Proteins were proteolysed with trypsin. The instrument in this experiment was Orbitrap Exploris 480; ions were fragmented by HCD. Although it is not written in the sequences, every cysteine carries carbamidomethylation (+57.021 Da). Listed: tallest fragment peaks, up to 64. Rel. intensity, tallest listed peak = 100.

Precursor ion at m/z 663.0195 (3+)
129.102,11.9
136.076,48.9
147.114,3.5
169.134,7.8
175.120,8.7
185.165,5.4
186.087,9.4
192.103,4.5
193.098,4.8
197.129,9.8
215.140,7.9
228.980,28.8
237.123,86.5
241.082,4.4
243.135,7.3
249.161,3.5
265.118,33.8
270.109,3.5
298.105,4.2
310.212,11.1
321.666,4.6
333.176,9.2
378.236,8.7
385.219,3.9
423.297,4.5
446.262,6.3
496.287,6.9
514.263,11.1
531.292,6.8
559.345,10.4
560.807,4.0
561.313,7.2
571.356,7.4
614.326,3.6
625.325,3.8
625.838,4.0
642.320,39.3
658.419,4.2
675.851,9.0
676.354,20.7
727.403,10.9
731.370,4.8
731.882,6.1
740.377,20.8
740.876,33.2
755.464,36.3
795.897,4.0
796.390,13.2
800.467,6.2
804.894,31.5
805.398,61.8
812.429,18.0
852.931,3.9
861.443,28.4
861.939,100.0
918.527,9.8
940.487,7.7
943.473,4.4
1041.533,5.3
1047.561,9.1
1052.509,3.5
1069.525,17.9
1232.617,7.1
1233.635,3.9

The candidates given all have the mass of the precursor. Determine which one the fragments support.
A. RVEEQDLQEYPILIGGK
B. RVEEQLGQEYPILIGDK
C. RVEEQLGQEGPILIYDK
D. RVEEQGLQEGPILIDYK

Candidate B, RVEEQLGQEYPILIGDK. Compare the matched b and y ions: 5 for A, 13 for B, 10 for C and 10 for D.

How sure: confident
Interpreted peaks: 147.114: y1; 658.419: y6; 755.464: y7; 378.236: y7^2+; 918.527: y8; 1047.561: y9; 385.219: b3; 514.263: b4; 642.320: b5; 321.666: b5^2+; 812.429: b7; 940.487: b8; 1069.525: b9; 129.102: y1-H2O; 1052.509: b9-NH3; 614.326: a5; 1041.533: a9; 136.076: Y immonium